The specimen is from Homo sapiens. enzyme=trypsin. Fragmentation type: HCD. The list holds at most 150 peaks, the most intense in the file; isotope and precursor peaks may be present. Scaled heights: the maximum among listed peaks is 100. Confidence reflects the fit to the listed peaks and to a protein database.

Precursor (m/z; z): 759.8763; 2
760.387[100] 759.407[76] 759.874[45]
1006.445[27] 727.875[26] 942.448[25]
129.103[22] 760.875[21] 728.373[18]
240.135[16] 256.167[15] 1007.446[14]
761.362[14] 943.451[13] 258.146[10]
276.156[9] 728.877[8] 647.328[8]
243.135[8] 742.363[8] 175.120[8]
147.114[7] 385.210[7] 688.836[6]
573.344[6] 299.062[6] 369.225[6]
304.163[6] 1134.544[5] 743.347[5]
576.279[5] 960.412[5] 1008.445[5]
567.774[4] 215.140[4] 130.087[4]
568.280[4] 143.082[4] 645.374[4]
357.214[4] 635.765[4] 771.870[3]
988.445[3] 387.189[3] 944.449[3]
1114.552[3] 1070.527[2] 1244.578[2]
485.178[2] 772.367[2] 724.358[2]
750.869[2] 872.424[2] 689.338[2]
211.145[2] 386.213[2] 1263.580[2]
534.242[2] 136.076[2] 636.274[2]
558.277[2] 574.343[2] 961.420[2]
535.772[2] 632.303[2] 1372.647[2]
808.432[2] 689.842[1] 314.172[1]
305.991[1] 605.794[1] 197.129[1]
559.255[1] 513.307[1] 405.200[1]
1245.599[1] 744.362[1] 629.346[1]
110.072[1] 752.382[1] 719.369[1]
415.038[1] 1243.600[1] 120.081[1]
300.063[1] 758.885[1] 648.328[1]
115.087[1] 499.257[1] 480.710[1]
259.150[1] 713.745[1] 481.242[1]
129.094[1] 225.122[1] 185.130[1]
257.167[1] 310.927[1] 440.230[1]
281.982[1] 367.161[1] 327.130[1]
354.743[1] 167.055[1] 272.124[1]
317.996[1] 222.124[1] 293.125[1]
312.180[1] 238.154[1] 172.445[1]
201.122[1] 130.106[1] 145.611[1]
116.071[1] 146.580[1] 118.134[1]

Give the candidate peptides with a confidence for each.
AALEKPM[Oxidation]DLEEEK
Confidence: 0.99
Could also be: none

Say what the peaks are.
y(1) = 147.114, y(2) = 276.156, y(3) = 405.200, y(4) = 534.242, y(5) = 647.328, y(8) = 1006.445, y(9) = 1134.544, y(9)++ = 567.774, y(10) = 1263.580, y(10)++ = 632.303, y(11)++ = 688.836, y(12)++ = 724.358, b(2) = 143.082, b(3) = 256.167, b(4) = 385.210, b(5) = 513.307, b(8) = 872.424, b(10) = 1114.552, b(11) = 1243.600, b(12) = 1372.647, y(1)-H2O = 129.103, y(1)-NH3 = 130.087, y(2)-H2O = 258.146, y(3)-H2O = 387.189, y(8)-CH4SO = 942.448, y(8)-H2O = 988.445, y(9)-CH4SO++ = 535.772, y(9)-NH3++ = 559.255, b(3)-H2O = 238.154, a(2) = 115.087, a(4) = 357.214, precursor-CH4SO++ = 727.875, precursor-H2O++ = 750.869, precursor++ = 759.874, internal ALE = 314.172, y(1)-H2O 13C = 130.106, y(2)-H2O 13C = 259.150, b(4) 13C = 386.213, y(9)++ 13C = 568.280, y(5) 13C = 648.328, y(11)++ 13C = 689.338, y(11)++ 13C2 = 689.842, precursor-CH4SO++ 13C = 728.373, precursor-CH4SO++ 13C2 = 728.877, y(8)-CH4SO 13C = 943.451, y(8)-CH4SO 13C2 = 944.449, y(8) 13C = 1007.446, y(8) 13C2 = 1008.445

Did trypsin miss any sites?
The peptide contains none.

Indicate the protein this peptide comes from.
Calmegin (CLGN, O14967), residues 528 to 540.

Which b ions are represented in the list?
b2, b3, b4, b5, b8, b10, b11 and b12.

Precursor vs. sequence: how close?
A theoretical m/z of 759.8714 puts the error at +6.4 ppm.